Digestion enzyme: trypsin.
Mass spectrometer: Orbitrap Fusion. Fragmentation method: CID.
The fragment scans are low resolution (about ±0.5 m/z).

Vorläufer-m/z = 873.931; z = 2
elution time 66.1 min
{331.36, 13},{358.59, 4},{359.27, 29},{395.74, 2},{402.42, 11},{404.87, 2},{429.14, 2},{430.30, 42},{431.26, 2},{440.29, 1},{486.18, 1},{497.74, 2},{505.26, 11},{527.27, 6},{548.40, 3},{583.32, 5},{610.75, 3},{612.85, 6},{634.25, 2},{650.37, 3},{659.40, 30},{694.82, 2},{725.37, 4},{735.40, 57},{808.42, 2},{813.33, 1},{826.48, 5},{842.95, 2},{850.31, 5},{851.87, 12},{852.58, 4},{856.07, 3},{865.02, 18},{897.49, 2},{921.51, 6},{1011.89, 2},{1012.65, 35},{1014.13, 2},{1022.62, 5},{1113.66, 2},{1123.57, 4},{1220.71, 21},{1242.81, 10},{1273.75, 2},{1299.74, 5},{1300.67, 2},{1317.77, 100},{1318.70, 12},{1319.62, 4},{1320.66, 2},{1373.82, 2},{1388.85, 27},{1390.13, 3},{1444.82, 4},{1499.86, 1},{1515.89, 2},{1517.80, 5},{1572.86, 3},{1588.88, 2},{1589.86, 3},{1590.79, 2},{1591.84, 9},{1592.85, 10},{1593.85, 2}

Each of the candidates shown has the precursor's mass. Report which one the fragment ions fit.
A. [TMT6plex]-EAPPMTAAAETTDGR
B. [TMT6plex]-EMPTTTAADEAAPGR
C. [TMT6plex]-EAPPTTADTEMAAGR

Candidate C.

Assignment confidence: firm
Interpreted peaks:
505.26: y5
634.25: y6 +E
735.40: y7 +T
850.31: y8 +D
921.51: y9 +A
1022.62: y10 +T
1123.57: y11 +T
1220.71: y12 +P
1317.77: y13 +P
659.40: y13++
1388.85: y14 +A
359.27: b1 +[TMT6plex]-E
430.30: b2 +A
527.27: b3 +P
725.37: b5 +PT
826.48: b6 +T
897.49: b7 +A
1012.65: b8 +D
1113.66: b9 +T
1242.81: b10 +E
1373.82: b11 +M
1444.82: b12 +A
1515.89: b13 +A
1572.86: b14 +G
1299.74: y13-H2O
808.42: b6-H2O
331.36: a1
402.42: a2
865.02: parent-H2O++
431.26: b2 M+1
1318.70: y13 M+1